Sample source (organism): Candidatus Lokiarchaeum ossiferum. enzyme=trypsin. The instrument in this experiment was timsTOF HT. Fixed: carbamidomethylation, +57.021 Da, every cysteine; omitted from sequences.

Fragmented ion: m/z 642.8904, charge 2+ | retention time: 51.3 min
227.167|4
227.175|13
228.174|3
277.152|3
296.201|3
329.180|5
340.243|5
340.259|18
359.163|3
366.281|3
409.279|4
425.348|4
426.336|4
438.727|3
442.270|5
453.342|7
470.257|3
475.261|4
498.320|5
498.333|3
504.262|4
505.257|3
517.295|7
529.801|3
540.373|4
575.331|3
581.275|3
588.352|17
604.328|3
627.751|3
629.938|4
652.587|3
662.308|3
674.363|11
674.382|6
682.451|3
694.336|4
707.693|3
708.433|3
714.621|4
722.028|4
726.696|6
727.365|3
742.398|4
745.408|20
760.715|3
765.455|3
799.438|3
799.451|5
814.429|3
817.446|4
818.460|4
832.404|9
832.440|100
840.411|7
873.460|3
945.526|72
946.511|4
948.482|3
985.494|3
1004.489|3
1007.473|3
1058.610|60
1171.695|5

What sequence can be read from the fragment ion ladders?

The precursor ion at m/z 642.8904 carries charge 2+, so its neutral mass is 1283.766 Da.

For the y series, read from the C-terminus and start from water plus a proton (19.018):
y ion 504.262: +485.244 = a gap (residues unknown)
y ion 674.363: +170.101 = a gap consistent with A + V, or G + L/I
y ion 745.408: +71.045 = A
y ion 832.440: +87.032 = S
y ion 945.526: +113.086 = L/I
y ion 1058.610: +113.084 = L/I
y ion 1171.695: +113.085 = L/I
Intact peptide (MH+) less the final y ion: 113.08 = L/I

b ladder (N-terminus first), start = proton (1.007):
b2 227.175: +226.168 = possibly L/I + L/I
b3 340.259: +113.084 = L/I
b4 453.342: +113.083 = L/I
b5 540.373: +87.031 = S
b7 682.451: +142.078 = possibly A + A

From b 682.451, y 674.363 and the neutral mass: 71.03 = A
From b 682.451, y 504.262 and the neutral mass: 99.07 = V

That gives LLLLSAAV[485.244 Da]; these steps do not settle the rest. L is written for L/I.

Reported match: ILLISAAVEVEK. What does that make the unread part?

485.244 = EVEK (calculated 485.249)
Peptide mass: 1283.770 Da (calculated).

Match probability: 0.99
Fragment annotation: 227.175 (b2) | 329.180 (y6-NH3++) | 340.259 (b3) | 425.348 (a4) | 453.342 (b4) | 504.262 (y4) | 529.801 (y10++) | 540.373 (b5) | 674.363 (y6) | 682.451 (b7) | 745.408 (y7) | 814.429 (y8-H2O) | 832.440 (y8) | 945.526 (y9) | 1058.610 (y10) | 1171.695 (y11)